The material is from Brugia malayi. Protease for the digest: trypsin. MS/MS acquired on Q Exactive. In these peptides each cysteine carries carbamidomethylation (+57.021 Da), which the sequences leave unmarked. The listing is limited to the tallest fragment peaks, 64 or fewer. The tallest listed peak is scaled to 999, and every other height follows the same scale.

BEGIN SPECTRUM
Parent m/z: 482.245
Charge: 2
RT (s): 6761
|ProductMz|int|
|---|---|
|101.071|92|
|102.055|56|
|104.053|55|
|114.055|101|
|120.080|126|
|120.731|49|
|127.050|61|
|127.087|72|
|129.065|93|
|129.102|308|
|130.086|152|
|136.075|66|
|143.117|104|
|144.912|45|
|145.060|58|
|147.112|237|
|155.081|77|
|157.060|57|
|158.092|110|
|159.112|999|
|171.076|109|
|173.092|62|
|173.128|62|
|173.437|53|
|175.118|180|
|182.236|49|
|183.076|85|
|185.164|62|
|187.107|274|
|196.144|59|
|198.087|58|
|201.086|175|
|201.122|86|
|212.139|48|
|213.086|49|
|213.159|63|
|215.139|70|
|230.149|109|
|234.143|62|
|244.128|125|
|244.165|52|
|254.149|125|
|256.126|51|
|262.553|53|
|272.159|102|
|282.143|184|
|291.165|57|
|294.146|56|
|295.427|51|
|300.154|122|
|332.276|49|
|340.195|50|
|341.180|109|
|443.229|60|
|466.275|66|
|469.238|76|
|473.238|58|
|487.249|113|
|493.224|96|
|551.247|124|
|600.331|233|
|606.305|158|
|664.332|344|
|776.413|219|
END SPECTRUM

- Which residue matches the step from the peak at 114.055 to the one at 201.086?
  Measured gap 87.031 versus residue mass 87.032: a match to serine (S).

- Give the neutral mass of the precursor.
  It is 962.475 Da, since (m/z − 1.00728) × 2 gives that value.

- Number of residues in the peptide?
  Residues: 8.

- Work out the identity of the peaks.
  y5 (664.332); y1-H2O (129.102); y1 (147.112); y5-CH4SO (600.331); b3-H2O (282.143); b2 (201.086); y1-NH3 (130.086); y4 (551.247); b3 (300.154); y4-CH4SO (487.249); y2-CH4SO (230.149); a3 (272.159); b1 (114.055); Imm-Q (101.071); b2-H2O (183.076); a2 (173.092); parent-H2O++ (473.238); y2 (294.146); Imm-E (102.055); Imm-M (104.053)

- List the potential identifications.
  (ac)-ASVLEQM(ox)K
ID confidence: 99%